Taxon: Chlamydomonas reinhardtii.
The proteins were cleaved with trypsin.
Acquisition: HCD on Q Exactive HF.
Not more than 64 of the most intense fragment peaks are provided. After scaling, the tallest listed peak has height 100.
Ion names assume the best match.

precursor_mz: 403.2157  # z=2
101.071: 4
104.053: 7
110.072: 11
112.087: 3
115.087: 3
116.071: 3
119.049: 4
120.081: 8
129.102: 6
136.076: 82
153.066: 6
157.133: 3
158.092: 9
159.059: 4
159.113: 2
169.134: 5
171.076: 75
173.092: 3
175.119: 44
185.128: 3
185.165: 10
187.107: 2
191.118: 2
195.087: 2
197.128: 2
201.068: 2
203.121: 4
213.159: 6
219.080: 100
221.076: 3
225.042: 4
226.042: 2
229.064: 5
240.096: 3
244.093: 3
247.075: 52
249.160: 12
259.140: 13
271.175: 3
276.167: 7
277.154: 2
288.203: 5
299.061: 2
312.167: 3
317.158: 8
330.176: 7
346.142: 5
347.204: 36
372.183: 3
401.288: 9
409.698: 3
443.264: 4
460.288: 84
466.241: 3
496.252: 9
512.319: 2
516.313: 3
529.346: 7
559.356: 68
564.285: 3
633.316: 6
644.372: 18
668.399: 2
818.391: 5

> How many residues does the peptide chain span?
A total of 7 residues.

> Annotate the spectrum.
219.08 is a2, 460.29 is y4, 559.36 is y5, 247.08 is b2, 175.12 is y1, 347.20 is y3, 259.14 is y2-17, 185.17 is int VL-28, 158.09 is y1-17, 104.05 is Imm-M, 330.18 is y3-17, 276.17 is y2, 213.16 is int VL, 346.14 is b3, 229.06 is b2-18, 443.26 is y4-17, 112.09 is Imm-R-17, 157.13 is int LA-28, 173.09 is int AT, 185.13 is int LA, 271.18 is y5-18(2+)

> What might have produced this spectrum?
DMVLATR
Estimated confidence: 0.99

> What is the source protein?
Radial spoke protein 17 (RSP17, Q27YT8), residues 107 to 113.

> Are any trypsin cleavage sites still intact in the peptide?
There are none.